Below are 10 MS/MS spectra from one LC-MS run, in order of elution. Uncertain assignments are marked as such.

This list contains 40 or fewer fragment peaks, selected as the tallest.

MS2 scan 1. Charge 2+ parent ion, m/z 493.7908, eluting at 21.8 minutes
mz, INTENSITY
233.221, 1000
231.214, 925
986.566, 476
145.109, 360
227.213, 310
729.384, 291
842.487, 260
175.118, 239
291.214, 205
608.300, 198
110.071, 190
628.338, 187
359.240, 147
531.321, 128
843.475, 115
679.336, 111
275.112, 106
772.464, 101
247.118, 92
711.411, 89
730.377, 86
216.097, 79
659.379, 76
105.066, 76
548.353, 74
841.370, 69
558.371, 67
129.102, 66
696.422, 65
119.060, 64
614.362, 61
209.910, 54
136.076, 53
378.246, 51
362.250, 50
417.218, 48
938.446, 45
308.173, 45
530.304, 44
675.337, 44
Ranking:
  [iTRAQ4plex]-ITGPDAIR (65%)
  [iTRAQ4plex]-ITEIPNR (5%)
Another sequence also explains some of the peaks.
Peak labels for the first candidate: {"y1": 175.118, "y7": 729.384, "b2": 359.240, "b5": 628.338, "whole tag": 145.109}

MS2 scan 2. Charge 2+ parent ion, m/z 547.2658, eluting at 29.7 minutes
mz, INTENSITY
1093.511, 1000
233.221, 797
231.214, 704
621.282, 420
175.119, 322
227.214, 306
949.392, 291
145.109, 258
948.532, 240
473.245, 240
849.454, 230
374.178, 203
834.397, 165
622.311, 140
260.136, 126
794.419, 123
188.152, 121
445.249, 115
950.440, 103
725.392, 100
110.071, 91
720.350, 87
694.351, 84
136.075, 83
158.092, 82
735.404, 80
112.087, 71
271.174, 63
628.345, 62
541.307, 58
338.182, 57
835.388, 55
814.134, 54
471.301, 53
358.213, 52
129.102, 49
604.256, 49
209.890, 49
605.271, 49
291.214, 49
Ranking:
  [iTRAQ4plex]-DNVPC[Methylthio]SLR (75%)
Peak labels: {"y1": 175.119, "y5": 621.282, "y6": 720.350, "y7": 834.397, "b1": 260.136, "b2": 374.178, "b3": 473.245, "y1-NH3": 158.092, "y2-NH3": 271.174, "y3-NH3": 358.213, "y5-NH3": 604.256, "a3": 445.249, "Imm-R-NH3": 112.087, "whole tag": 145.109}

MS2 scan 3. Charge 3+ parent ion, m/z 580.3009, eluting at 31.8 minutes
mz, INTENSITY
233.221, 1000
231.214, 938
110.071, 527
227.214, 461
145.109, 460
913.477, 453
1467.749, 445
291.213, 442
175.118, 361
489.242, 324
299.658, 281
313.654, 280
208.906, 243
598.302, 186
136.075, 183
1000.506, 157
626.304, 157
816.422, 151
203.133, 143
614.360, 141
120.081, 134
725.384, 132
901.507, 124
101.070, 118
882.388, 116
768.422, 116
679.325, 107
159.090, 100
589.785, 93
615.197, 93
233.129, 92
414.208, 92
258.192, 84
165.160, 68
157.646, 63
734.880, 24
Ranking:
  [iTRAQ4plex]-DATGHLSPYTYTLR (90%)
Peak labels: {"y1": 175.118, "y6": 816.422, "y7": 913.477, "y8": 1000.506, "b4": 489.242, "b5": 626.304, "b5(2+)": 313.654, "b3-H2O": 414.208, "a5": 598.302, "Imm-H": 110.071, "Imm-Y": 136.075, "whole tag": 145.109}

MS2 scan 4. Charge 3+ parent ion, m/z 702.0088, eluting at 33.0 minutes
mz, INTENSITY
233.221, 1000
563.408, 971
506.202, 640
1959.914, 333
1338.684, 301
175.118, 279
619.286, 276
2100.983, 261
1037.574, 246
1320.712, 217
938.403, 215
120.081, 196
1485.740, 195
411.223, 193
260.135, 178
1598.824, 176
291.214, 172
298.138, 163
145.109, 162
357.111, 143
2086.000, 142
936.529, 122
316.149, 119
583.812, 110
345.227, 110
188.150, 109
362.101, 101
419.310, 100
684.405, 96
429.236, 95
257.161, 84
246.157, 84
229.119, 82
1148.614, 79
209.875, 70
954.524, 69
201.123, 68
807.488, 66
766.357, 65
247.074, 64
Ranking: no reliable match

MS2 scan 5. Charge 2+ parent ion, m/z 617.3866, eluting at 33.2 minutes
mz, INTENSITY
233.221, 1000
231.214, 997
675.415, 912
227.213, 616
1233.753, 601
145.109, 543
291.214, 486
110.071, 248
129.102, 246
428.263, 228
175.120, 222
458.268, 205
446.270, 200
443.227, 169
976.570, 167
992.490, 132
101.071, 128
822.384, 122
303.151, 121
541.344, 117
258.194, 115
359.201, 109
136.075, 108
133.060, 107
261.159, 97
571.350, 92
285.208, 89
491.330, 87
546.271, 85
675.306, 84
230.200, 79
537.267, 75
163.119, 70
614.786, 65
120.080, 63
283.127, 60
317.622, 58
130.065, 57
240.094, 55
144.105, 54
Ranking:
  [iTRAQ4plex]-ITSIPSSIK[iTRAQ4plex] (65%)
Peak labels: {"y1": 291.214, "y3": 491.330, "y5": 675.415, "y8": 976.570, "b1": 258.194, "b3": 446.270, "b3-H2O": 428.263, "b4-H2O": 541.344, "a1": 230.200, "whole tag": 145.109}

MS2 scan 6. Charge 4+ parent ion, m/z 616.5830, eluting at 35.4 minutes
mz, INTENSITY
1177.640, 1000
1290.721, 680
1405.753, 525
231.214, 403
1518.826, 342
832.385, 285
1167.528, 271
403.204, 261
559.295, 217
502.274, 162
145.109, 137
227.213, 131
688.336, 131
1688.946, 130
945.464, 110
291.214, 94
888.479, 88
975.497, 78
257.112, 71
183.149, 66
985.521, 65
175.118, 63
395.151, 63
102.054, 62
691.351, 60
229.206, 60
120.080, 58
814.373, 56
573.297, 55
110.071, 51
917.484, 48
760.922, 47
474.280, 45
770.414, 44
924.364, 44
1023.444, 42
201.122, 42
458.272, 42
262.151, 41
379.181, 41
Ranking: no reliable match

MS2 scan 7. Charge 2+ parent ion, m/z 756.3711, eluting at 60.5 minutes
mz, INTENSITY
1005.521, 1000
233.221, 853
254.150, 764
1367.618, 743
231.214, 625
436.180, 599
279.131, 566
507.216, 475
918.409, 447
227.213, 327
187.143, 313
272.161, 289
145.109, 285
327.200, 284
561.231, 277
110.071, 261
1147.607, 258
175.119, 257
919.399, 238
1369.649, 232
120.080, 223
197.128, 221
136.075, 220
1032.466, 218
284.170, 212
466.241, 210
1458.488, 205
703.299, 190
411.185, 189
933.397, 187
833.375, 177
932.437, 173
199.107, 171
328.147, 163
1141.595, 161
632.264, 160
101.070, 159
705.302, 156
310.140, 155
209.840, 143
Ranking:
  [iTRAQ4plex]-C[Methylthio]AAAPLTAMMSVR (70%)
Peak labels: {"y1": 175.119, "y9": 1005.521, "b3": 436.180, "b4": 507.216, "whole tag": 145.109}

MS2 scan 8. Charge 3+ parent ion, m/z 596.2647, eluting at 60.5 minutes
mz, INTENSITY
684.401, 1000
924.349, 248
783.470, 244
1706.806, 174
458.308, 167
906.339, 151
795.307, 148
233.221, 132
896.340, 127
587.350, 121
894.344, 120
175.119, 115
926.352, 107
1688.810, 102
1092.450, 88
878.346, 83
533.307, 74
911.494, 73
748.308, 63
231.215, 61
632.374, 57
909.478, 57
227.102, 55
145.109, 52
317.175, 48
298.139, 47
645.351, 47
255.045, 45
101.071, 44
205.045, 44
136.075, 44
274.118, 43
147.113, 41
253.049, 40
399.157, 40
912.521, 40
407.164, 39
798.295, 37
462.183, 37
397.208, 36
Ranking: unassigned

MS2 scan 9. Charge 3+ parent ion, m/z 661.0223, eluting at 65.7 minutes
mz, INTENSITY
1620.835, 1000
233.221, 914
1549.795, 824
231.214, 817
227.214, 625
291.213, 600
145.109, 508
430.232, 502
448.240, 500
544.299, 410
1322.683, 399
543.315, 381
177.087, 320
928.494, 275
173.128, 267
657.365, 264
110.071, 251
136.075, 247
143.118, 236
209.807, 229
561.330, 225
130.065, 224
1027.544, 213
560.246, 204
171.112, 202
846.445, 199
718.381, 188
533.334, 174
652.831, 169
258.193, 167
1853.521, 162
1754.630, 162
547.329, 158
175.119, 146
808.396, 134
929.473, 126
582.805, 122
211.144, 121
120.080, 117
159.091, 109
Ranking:
  [iTRAQ4plex]-AEAQIGVDVHSALNAALTG (75%)
Peak labels: {"y2": 177.087, "b5": 657.365, "b8": 928.494, "b9": 1027.544, "b10(2+)": 582.805, "b12": 1322.683, "b13(2+)": 718.381, "b14": 1549.795, "b15": 1620.835, "b16(2+)": 846.445, "b12-H2O(2+)": 652.831, "Imm-H": 110.071, "whole tag": 145.109}

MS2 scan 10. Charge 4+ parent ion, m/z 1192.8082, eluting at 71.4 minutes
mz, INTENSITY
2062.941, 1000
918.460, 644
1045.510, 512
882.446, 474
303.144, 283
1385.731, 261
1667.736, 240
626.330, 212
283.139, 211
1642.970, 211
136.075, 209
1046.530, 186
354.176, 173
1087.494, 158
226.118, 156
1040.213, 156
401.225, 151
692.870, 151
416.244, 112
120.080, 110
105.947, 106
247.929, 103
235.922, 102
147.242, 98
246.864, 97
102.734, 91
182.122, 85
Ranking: no confident match

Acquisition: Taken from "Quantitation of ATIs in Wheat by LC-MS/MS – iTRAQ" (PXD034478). Species listed for the study: Triticum aestivum and Triticum turgidum subsp. durum. Recorded for this sample: material: wholemeal flour (grain); extract: total extractable protein (50% 1-propanol, Tris-HCl, DTT), tryptic peptides; itraq mix: control cultivar (114, 116) and ATI-silenced line (115, 117). Proteins were cut into peptides with trypsin. MS used: Q Exactive HF.